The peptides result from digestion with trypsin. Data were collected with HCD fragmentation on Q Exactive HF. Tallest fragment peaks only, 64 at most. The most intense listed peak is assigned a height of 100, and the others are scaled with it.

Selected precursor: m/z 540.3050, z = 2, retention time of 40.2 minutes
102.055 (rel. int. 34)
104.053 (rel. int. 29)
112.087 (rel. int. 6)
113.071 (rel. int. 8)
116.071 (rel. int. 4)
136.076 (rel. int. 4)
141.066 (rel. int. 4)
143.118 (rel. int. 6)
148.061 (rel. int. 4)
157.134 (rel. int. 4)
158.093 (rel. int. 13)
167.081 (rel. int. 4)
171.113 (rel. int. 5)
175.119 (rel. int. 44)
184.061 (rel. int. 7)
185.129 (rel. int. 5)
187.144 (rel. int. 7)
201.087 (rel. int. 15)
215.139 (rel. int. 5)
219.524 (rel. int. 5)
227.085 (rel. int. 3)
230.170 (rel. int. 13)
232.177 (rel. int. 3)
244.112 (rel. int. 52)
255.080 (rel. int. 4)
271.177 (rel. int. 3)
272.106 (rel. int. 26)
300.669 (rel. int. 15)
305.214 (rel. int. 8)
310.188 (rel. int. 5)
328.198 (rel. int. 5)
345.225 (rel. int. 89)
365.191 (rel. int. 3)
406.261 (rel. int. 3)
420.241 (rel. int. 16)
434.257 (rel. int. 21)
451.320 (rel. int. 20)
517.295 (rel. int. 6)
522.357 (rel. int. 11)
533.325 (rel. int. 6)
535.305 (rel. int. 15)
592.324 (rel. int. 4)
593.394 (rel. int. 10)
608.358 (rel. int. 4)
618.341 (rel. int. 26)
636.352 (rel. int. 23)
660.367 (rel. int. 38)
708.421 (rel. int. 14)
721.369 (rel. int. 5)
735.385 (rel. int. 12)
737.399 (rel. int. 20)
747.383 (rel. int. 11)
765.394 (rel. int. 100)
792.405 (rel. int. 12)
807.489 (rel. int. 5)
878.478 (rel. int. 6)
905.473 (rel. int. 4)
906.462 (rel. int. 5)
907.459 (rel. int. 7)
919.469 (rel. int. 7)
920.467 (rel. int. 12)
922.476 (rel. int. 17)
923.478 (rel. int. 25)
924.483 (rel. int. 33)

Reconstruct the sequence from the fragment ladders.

The precursor appears at m/z 540.3050 with charge 2+; its neutral mass is 1078.595 Da.

y fragments, read from the C-terminus, starting with one water and one proton (19.018):
y1 175.119: +156.101 = R
y3 345.225: +170.106 = a mass that would fit A + V, or G + L/I
y(n) 660.367: +315.142 = an unresolved gap
What is left from the last y ion to MH+: 419.24 = D with the terminal +304.21

With a proton (1.007) as the starting point, the b ladder from the N-terminus reads:
b1 420.241: +419.234 = D with the terminal +304.21
b2 533.325: +113.084 = L/I
b4 735.385: +202.060 = a mass that would fit A + M, or D + S
b5 792.405: +57.020 = G
Gap between the last b ion and the whole peptide (MH+, less water): 269.19 = a mass that would fit L/I + R

The complement of y 175.119 lies 113.09 from b 792.405: L/I

So far the sequence reads [TMTpro]-DL[202.060 Da]GLR, with masses in place of the unread parts. Mass does not tell L from I, so L stands for either.

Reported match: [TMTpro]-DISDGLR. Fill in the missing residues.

Gap 202.060 -> SD (202.059)
The peptide's calculated mass is 1078.594 Da.

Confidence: high
Matched peaks: {"Imm-R-NH3": 112.087, "y1-NH3": 158.093, "y1": 175.119, "y2-NH3": 271.177, "tag ion": 305.214, "y3-NH3": 328.198, "y3": 345.225, "b1": 420.241, "b2": 533.325, "y6": 660.367, "b4": 735.385, "b5": 792.405}